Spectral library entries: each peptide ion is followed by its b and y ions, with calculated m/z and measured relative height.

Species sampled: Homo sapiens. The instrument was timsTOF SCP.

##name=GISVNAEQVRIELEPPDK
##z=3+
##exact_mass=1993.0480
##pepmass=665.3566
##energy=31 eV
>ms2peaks
ion 456.245: 41 <y4>
ion 726.888: 7 <y12^2>
ion 762.407: 47 <y13^2>
ion 819.428: 100 <y14^2>
ion 868.963: 49 <y15^2>
ion 912.479: 93 <y16^2>

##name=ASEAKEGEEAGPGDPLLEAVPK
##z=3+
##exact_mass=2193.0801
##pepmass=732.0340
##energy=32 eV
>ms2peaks
ion 244.166: 31 <y2>
ion 288.119: 29 <b3>
ion 343.234: 29 <y3>
ion 359.156: 13 <b4>
ion 414.271: 28 <y4>
ion 433.771: 87 <y8^2>
ion 466.204: 33 <b9^2>
ion 487.251: 42 <b5>
ion 491.284: 47 <y9^2>
ion 501.722: 53 <b10^2>
ion 519.795: 58 <y10^2>
ion 530.233: 47 <b11^2>
ion 543.314: 25 <y5>
ion 568.322: 90 <y11^2>
ion 596.832: 100 <y12^2>
ion 607.270: 42 <b13^2>
ion 616.294: 55 <b6>
ion 632.351: 62 <y13^2>
ion 656.398: 35 <y6>
ion 664.784: 70 <b14^2>
ion 673.315: 25 <b7>
ion 696.872: 38 <y14^2>
ion 761.393: 43 <y15^2>
ion 769.482: 20 <y7>
ion 769.852: 29 <b16^2>
ion 802.358: 30 <b8>
ion 854.425: 42 <y17^2>
ion 866.535: 57 <y8>
ion 890.915: 42 <b18^2>
ion 918.473: 24 <y18^2>
ion 926.434: 20 <b19^2>
ion 931.400: 10 <b9>
ion 953.991: 33 <y19^2>
ion 975.968: 21 <b20^2>
ion 981.562: 22 <y9>
ion 1002.437: 36 <b10>
ion 1018.513: 37 <y20^2>
ion 1038.583: 21 <y10>
ion 1059.459: 15 <b11>
ion 1062.029: 33 <y21^2>
ion 1135.636: 29 <y11>
ion 1156.512: 3 <b12>
ion 1192.657: 10 <y12>
ion 1213.533: 16 <b13>
ion 1328.560: 30 <b14>

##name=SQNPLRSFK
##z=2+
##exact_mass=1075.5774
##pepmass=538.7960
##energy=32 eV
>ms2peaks
ion 294.181: 44 <y2>
ion 330.141: 59 <b3>
ion 381.213: 80 <y3>
ion 537.314: 44 <y4>
ion 650.398: 51 <y5>
ion 696.379: 37 <b6>
ion 747.451: 100 <y6>
ion 861.494: 36 <y7>
ion 930.479: 28 <b8>